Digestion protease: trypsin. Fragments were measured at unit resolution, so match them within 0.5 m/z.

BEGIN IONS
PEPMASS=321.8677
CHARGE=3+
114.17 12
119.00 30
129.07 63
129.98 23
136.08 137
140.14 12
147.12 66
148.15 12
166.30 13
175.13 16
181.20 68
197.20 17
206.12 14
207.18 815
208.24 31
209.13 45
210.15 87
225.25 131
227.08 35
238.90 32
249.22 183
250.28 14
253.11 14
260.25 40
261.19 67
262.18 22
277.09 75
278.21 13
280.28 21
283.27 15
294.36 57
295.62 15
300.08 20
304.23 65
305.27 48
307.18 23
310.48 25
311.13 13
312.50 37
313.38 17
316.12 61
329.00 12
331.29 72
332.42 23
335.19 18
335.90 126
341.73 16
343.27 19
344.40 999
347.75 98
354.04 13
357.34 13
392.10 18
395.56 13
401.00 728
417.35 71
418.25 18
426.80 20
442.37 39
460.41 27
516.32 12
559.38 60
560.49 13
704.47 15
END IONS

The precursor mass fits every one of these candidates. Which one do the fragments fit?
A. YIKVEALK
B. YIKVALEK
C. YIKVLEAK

Answer: A (YIKVEALK).

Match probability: 99%
Annotation:
136.08 imm Y
147.12 y1
249.22 a2
260.25 y2
277.09 b2
280.28 y5^2+
331.29 y3
344.40 y6^2+
401.00 y7^2+
460.41 y4
559.38 y5
560.49 y5 iso1